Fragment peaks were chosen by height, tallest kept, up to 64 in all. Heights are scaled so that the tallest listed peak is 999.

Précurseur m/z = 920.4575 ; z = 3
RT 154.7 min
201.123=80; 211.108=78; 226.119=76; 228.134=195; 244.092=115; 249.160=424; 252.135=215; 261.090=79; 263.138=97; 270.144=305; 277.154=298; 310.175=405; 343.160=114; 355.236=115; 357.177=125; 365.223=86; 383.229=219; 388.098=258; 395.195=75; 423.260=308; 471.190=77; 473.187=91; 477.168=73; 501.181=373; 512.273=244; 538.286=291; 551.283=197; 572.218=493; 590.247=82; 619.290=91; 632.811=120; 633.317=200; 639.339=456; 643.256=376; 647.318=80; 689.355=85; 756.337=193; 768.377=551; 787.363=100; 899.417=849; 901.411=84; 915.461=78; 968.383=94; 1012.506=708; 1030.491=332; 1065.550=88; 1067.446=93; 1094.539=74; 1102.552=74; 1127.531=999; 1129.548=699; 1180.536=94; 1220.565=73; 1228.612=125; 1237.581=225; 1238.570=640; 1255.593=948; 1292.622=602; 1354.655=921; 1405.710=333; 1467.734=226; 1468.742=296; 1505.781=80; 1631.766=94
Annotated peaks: y2 +YK (310.18), y3 +L (423.26), y4 +D (538.29), y5 +T (639.34), y6 +E (768.38), y7 +M (899.42), y8 +L (1012.51), y9 +D (1127.53), y10 +Q (1255.59), y11 +V (1354.66), y12 +I (1467.73), b3 +APT (270.14), b4 +I (383.23), b5 +E (512.27), b7 +QM(ox) (787.36), b8 +K (915.46), b9 +D (1030.49), b10 +V (1129.55), b11 +Y (1292.62), b12 +I (1405.71), y10-18 (1237.58), y10-17 (1238.57), y10-18^2+ (619.29), y19-17^2+ (1180.54), b3-18 (252.14), b4-18 (365.22), b10-64 (1065.55), b19-18^2+ (1102.55), a4 (355.24), VQ internal (228.13), QD internal (244.09), YI-28 internal (249.16), ME internal (261.09), VY internal (263.14), YI internal (277.15), VQD internal (343.16), QDL internal (357.18), METD internal (477.17), y12 iso1 (1468.74)
Best match: APTIEQM(ox)KDVYIVQDLMETDLYK
Conf.: 99%
Other contenders: none found
Modifications: oxidation on M7
Molecular formula: C122H195N27O41S2
Calculated mass: 2758.3445 Da
Precursor error: +2.2 ppm
Matched intensity: 78%
Bond coverage: 18 of 22
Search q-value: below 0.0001
Neutral mass: 2758.351 Da

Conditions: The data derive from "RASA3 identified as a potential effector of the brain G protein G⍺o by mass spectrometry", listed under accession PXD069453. Sample source (organism): Mus musculus. The sample: material: whole brain lysate immunoprecipitate; treatment: anti-Gαo IP, GTPγS; dose: 100 µM nucleotide; extract: gel plug in-gel tryptic digest. The proteins had been digested by trypsin. MS used: Q Exactive Plus.